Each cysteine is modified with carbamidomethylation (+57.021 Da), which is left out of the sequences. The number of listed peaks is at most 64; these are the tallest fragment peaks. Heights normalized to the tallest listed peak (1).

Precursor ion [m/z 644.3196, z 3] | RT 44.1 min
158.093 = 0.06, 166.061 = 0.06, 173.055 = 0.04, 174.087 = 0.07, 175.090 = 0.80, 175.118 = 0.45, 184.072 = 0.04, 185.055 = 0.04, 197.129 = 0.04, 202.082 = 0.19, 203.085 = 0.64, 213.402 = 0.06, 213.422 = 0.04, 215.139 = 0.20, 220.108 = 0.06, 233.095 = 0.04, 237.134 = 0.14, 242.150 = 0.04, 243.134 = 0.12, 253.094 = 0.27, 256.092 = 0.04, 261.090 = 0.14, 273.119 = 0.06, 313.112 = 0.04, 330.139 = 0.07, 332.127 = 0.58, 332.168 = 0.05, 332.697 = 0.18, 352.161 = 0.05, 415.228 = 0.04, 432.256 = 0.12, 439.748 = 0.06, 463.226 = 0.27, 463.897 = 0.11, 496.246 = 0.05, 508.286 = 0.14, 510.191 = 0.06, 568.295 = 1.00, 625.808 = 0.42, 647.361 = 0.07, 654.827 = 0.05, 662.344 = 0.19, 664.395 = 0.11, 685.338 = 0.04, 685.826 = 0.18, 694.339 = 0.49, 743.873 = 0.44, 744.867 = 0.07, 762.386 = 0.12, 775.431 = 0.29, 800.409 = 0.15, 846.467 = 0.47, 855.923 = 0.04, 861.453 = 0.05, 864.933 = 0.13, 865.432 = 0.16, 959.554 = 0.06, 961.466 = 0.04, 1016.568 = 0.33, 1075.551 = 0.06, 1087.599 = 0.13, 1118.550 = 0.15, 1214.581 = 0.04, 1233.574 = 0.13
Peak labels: {"175.118": "y1", "508.286": "y4", "664.395": "y5", "332.697": "y5(2+)", "439.748": "y7(2+)", "568.295": "y10(2+)", "625.808": "y11(2+)", "694.339": "y12(2+)", "743.873": "y13(2+)", "800.409": "y14(2+)", "864.933": "y15(2+)", "203.085": "b2", "332.127": "b3", "158.093": "y1-NH3", "647.361": "y5-NH3", "762.386": "y6-NH3", "861.453": "y7-NH3", "1118.550": "y10-NH3", "1233.574": "y11-NH3", "685.338": "y12-H2O(2+)", "685.826": "y12-NH3(2+)", "855.923": "y15-H2O(2+)", "332.168": "b6-H2O(2+)", "175.090": "a2", "173.055": "internal-DG", "215.139": "internal-EI-CO", "233.095": "internal-ME-CO", "237.134": "internal-VH", "243.134": "internal-EI", "253.094": "internal-HD", "261.090": "internal-ME", "352.161": "internal-VHD", "865.432": "y15(2+) M+1"}
Peptide candidates:
1) AMEIVHDGAEVDRYVAR	confident
Theoretical neutral mass: 1929.9367 Da | Explained intensity: 70% | Backbone bonds with an ion: 10 of 16 | Measured neutral mass: 1929.937 Da

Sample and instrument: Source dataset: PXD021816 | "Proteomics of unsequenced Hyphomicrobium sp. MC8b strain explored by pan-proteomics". Organism of origin: Hyphomicrobium sp. MC8b. Sample conditions: strain: MC8b; material: cells; medium: mineral minimal medium; time: exponential phase; genome: PRJEB40967. Cleavage enzyme: trypsin. What were the spectra measured on? Q Exactive HF.